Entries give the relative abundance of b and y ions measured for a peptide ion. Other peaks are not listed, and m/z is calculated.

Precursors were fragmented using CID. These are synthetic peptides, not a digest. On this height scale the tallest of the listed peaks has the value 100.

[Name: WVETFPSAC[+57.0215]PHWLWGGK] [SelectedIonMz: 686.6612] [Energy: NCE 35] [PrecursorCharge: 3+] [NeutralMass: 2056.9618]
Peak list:
1611.741,1 b13;
1542.731,1 y13;
1395.663,1 y12;
1312.578,1 b11;
1298.610,1 y11;
1211.578,1 y10;
1175.519,1 b10;
1140.541,3 y9;
1078.466,1 b9;
980.510,9 y8;
956.435,3 b16++;
936.448,22 y16++;
927.925,3 b15++;
918.436,3 b8;
899.414,3 b14++;
883.457,4 y7;
847.398,1 b7;
822.393,81 y14++;
771.869,69 y13++;
760.366,2 b6;
749.832,1 b12++;
746.398,4 y6;
698.335,100 y12++;
663.314,24 b5;
656.793,2 b11++;
649.809,5 y11++;
606.293,5 y10++;
570.774,5 y9++;
560.319,3 y5;
516.245,11 b4;
490.759,4 y8++;
447.235,4 y4;
442.232,2 y7++;
415.198,10 b3;
286.155,25 b2;
261.156,3 y3;
224.121,1 y4++;
204.134,1 y2

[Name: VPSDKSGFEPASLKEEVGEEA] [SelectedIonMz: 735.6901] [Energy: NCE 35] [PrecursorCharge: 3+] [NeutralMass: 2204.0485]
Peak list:
1678.781,1 y16;
1591.749,1 y15;
1572.790,1 b15;
1534.727,1 y14;
1443.748,1 b14;
1387.659,1 y13;
1315.653,1 b13;
1258.616,5 y12;
1202.569,1 b12;
1161.563,1 y11;
1115.537,2 b11;
1090.526,6 y10;
1058.508,11 b20++;
1053.497,9 y20++;
1044.500,3 b10;
1004.971,31 y19++;
1003.494,4 y9;
993.986,100 b19++;
947.447,18 b9;
929.465,14 b18++;
903.941,8 y17++;
900.954,65 b17++;
890.410,8 y8;
851.420,24 b16++;
839.894,1 y16++;
818.404,2 b8;
796.378,1 y15++;
786.899,5 b15++;
767.867,1 y14++;
762.315,2 y7;
722.378,4 b14++;
694.333,5 y13++;
671.336,1 b7;
658.330,10 b13++;
633.273,1 y6;
629.812,11 y12++;
614.314,1 b6;
601.788,7 b12++;
581.285,1 y11++;
558.272,8 b11++;
527.282,1 b5;
522.753,2 b10++;
504.230,5 y5;
474.227,9 b9++;
409.706,1 b8++;
405.162,5 y4;
399.187,5 b4;
348.140,1 y3;
336.172,1 b7++;
284.160,1 b3;
264.145,1 b5++;
219.098,2 y2

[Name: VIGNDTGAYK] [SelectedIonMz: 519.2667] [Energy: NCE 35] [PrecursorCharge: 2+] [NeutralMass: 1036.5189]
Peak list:
938.458,4 y9;
891.421,1 b9;
825.374,100 y8;
768.352,4 y7;
728.357,1 b8;
657.320,1 b7;
654.309,3 y6;
600.299,1 b6;
539.282,4 y5;
499.251,3 b5;
469.733,11 y9++;
438.235,2 y4;
413.190,1 y8++;
384.224,1 b4;
381.213,1 y3;
310.176,2 y2;
270.181,1 b3;
270.145,1 y5++;
213.160,18 b2;
147.113,1 y1

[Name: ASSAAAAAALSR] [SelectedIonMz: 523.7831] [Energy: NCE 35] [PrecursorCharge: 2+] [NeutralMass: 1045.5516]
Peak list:
888.490,14 y10;
872.447,24 b11;
801.458,10 y9;
785.415,54 b10;
730.421,89 y8;
672.331,38 b9;
659.383,100 y7;
601.294,53 b8;
588.346,100 y6;
530.257,6 b7;
517.309,89 y5;
488.265,6 y11++;
459.220,42 b6;
446.272,78 y4;
444.749,19 y10++;
401.233,2 y9++;
388.183,33 b5;
375.235,59 y3;
330.195,1 y7++;
317.146,16 b4;
262.151,66 y2;
246.108,3 b3;
175.119,15 y1;
159.076,3 b2

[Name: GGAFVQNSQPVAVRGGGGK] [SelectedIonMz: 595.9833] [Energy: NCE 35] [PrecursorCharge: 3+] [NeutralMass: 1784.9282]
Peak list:
1255.643,1 b13;
1226.660,1 y13;
1156.575,1 b12;
1112.617,1 y12;
1085.537,1 b11;
1025.585,1 y11;
986.469,1 b10;
897.526,3 y10;
889.416,3 b9;
864.961,1 y18++;
836.450,2 y17++;
820.419,1 b18++;
800.931,15 y16++;
791.908,1 b17++;
763.397,2 b16++;
761.358,2 b8;
734.886,1 b15++;
727.397,74 y15++;
706.376,1 b14++;
701.405,2 y8;
677.863,100 y14++;
674.326,3 b7;
630.368,1 y7;
613.834,39 y13++;
560.283,6 b6;
556.812,21 y12++;
531.300,1 y6;
449.267,22 y10++;
432.224,24 b5;
400.741,1 y9++;
375.199,1 y5;
351.206,3 y8++;
333.156,13 b4;
318.177,1 y4;
315.688,1 y7++;
266.154,1 y6++;
261.156,1 y3;
204.134,1 y2;
188.103,1 y5++;
186.087,2 b3

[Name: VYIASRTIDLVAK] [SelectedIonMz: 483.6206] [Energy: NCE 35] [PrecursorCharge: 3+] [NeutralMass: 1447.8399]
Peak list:
1132.636,1 b10;
1019.552,1 b9;
904.525,1 b8;
791.441,1 b7;
759.461,1 y7;
690.393,1 b6;
675.393,12 y12++;
658.413,1 y6;
651.874,4 b12++;
616.356,1 b11++;
593.861,100 y11++;
545.329,3 y5;
537.319,20 y10++;
534.292,1 b5;
510.280,1 b9++;
501.801,8 y9++;
458.285,2 y8++;
452.766,2 b8++;
447.260,10 b4;
430.302,3 y4;
396.224,3 b7++;
380.234,1 y7++;
376.223,3 b3;
345.700,1 b6++;
317.218,1 y3;
273.168,1 y5++;
263.139,17 b2;
218.150,1 y2;
159.113,1 y3++;
147.113,1 y1

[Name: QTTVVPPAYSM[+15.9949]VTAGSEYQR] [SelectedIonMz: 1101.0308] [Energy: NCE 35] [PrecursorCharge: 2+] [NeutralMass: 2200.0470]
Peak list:
1771.832,6 y16;
1735.821,1 b17;
1672.764,100 y15;
1606.778,1 b16;
1575.711,4 y14;
1519.746,1 b15;
1478.658,1 y13;
1462.725,2 b14;
1407.621,5 y12;
1391.688,1 b13;
1290.640,2 b12;
1244.558,5 y11;
1191.571,1 b11;
1157.526,2 y10;
1044.536,1 b10;
1037.001,13 y19++;
1010.490,2 y9;
986.478,3 y18++;
957.504,4 b9;
935.954,1 y17++;
911.422,6 y8;
886.420,9 y16++;
836.885,81 y15++;
810.374,4 y7;
794.441,4 b8;
788.359,1 y14++;
739.337,6 y6;
704.314,1 y12++;
682.315,2 y5;
626.351,1 b6;
595.283,1 y4;
579.266,1 y10++;
529.298,9 b5;
466.241,2 y3;
430.230,2 b4